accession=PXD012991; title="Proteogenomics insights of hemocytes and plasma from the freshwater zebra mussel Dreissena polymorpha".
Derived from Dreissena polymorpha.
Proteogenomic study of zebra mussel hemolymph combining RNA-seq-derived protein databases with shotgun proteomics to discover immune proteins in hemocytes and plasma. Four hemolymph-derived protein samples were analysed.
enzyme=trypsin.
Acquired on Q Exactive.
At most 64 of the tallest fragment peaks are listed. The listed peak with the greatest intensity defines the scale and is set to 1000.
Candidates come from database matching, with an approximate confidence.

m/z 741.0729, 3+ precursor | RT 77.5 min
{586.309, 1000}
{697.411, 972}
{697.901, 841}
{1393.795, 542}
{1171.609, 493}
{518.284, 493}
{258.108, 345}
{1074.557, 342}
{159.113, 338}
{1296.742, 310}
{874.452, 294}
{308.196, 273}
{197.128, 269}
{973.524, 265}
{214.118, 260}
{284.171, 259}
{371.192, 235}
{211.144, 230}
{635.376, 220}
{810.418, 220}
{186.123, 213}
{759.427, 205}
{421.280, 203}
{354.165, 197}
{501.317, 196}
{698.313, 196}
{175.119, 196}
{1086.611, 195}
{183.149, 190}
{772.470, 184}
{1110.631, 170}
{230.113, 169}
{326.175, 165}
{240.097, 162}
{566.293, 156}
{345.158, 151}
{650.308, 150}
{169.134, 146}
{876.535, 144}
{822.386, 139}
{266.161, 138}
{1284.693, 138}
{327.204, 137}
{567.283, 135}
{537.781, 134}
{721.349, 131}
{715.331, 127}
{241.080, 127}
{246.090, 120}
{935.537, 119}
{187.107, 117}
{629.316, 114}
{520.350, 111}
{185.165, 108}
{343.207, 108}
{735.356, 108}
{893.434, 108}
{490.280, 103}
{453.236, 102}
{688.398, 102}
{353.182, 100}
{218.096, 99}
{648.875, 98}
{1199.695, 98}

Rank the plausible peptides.
- QEIVNMIPPLLVDIQPHHK 0.90

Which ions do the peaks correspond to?
internal-IP-CO = 183.149; internal-VN-CO = 186.123; internal-IP = 211.144; internal-VN = 214.118; internal-NM-CO = 218.096; a2 = 230.113; b2-H2O = 240.097; b2-NH3 = 241.080; internal-NM = 246.090; b2 = 258.108; y2-H2O = 266.161; y2 = 284.171; internal-IPP = 308.196; internal-IVN = 327.204; internal-VNM = 345.158; b3-H2O = 353.182; b3-NH3 = 354.165; b3 = 371.192; internal-IPPL = 421.280; b4-NH3 = 453.236; y4 = 518.284; internal-PPLLV = 520.350; b5-H2O = 566.293; b5-NH3 = 567.283; y5-NH3 = 629.316; internal-PPLLVD = 635.376; y11^2 = 648.875; y12-H2O^2 = 688.398; b6-NH3 = 698.313; y6 = 759.427; b7-H2O = 810.418; y7 = 874.452; y8 = 973.524; y9 = 1086.611; y10 = 1199.695; y11 = 1296.742; y12 = 1393.795

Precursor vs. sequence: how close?
We calculate m/z 741.0769, so the error is -5.4 ppm.